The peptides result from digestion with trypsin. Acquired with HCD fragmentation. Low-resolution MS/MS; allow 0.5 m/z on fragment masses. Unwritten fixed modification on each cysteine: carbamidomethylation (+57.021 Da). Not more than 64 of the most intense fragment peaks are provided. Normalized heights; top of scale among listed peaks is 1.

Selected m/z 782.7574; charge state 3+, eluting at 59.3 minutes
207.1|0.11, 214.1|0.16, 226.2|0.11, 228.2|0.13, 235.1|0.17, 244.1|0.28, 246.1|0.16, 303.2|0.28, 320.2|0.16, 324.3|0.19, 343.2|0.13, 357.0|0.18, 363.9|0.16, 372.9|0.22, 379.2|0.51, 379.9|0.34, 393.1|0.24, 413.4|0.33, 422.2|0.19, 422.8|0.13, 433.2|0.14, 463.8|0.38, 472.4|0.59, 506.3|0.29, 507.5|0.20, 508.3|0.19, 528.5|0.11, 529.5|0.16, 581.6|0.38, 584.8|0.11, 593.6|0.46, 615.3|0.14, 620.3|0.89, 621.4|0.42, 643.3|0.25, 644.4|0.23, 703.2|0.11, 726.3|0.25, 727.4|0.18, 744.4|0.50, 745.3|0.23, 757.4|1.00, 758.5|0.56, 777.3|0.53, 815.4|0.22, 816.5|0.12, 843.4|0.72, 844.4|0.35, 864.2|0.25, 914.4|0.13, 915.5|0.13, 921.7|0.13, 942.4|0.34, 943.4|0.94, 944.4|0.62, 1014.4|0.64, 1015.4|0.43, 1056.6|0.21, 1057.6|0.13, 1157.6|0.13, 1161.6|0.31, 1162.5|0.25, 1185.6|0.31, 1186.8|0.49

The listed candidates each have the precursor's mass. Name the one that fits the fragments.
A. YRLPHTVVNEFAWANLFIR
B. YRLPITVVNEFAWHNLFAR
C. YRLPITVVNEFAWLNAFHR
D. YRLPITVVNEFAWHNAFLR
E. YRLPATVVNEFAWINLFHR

Choice B, YRLPITVVNEFAWHNLFAR.

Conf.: 99%
Fragment assignments:
y(2)	246.1
y(3)	393.1
y(4)	506.3
y(5)	620.3
y(6)	757.4
y(6)++	379.2
y(7)	943.4
y(8)	1014.4
y(9)	1161.6
y(9)++	581.6
y(11)++	703.2
b(2)	320.2
b(3)	433.2
b(5)	643.3
b(6)	744.4
b(6)++	372.9
b(7)	843.4
b(7)++	422.2
b(8)	942.4
b(9)	1056.6
b(10)	1185.6
b(10)++	593.6
b(14)++	864.2
b(2)-NH3	303.2
b(6)-H2O	726.3
a(5)	615.3
a(7)	815.4
y(5) iso1	621.4
b(6) iso1	745.3
y(6) iso1	758.5
b(7) iso1	844.4
y(7) iso1	944.4
y(8) iso1	1015.4
b(9) iso1	1057.6
y(9) iso1	1162.5